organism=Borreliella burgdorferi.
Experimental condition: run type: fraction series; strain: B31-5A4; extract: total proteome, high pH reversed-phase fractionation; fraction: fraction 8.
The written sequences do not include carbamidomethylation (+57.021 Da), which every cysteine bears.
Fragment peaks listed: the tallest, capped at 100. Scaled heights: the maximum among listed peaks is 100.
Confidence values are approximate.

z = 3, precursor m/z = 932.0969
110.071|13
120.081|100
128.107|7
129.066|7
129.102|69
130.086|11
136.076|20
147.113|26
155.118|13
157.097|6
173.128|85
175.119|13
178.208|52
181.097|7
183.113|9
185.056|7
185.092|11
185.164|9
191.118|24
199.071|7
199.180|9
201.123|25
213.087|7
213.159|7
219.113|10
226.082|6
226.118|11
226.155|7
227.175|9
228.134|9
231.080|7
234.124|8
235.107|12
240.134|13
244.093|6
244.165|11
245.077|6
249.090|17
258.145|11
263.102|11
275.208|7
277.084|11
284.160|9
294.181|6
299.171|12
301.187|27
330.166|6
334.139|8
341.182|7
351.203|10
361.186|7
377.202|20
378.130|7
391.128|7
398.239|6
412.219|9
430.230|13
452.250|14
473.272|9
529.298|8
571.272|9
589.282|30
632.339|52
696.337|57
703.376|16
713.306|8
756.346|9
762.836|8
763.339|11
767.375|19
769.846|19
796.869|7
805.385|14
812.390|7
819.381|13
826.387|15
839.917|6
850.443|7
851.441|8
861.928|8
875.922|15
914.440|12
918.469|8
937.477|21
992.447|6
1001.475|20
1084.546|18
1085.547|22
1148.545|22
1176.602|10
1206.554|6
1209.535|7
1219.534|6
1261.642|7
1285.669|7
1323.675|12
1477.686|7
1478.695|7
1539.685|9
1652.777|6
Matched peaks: 120.081 (imm(F)), 129.102 (y1-H2O), 130.086 (y1-NH3), 147.113 (y1), 173.128 (a2), 183.113 (b2-H2O), 201.123 (b2), 284.160 (b3-H2O), 294.181 (y2), 330.166 (ESL internal), 351.203 (y3), 378.130 (DFD internal), 452.250 (y4), 632.339 (y6-CH4SO), 696.337 (y6), 703.376 (y7-CH4SO), 767.375 (y7), 850.443 (y8-CH4SO), 851.441 (y8-CH4SO iso1), 914.440 (y8), 937.477 (y9-CH4SO), 1001.475 (y9), 1084.546 (y10-CH4SO), 1085.547 (y10-CH4SO iso1), 1148.545 (y10)
Top hit: ISTM[+15.9949]TDFDFNKESLFSFAPM[+15.9949]TGFK as its M+1 isotope
Match confidence: likely
Other possibilities: ISTM[+15.9949]TDFDFN[+0.9840]KESLFSFAPM[+15.9949]TGFK (long shot)
A deamidated peptide is hard to tell from a heavier isotope of the unmodified one.